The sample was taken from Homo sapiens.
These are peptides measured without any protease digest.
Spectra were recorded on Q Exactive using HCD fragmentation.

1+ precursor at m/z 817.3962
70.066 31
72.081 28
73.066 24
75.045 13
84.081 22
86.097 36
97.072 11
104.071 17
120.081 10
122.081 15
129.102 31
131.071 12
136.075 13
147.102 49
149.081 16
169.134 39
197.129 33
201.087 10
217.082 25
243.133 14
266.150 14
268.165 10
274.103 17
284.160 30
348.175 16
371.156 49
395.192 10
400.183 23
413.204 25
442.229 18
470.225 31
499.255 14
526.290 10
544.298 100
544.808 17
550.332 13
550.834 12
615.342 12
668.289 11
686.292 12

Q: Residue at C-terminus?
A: Leucine or isoleucine, L/I.

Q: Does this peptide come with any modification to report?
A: No reportable modification.

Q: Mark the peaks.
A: y(3) +SEL 348.175; y(5) +PV 544.298; b(3) +SDA 274.103; b(4) +P 371.156; b(5) +V 470.225; y(2)-H2O 243.133; y(5)-H2O 526.290; b(7)-H2O 668.289; a(5) 442.229; int(PVS-H2O) 266.150; int(APV) 268.165; int(PVS) 284.160; int(PVSE) 413.204; imm(P) 70.066; imm(V) 72.081; imm(L/I) 86.097

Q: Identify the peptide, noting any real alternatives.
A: SDAPVSEL 0.98

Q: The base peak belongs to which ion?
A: mz=544.298; ion=y(5); description=the last 5 residues (PVSEL), charge 1+

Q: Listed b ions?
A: b3, b4 and b5.

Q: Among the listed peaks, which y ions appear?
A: y3 and y5.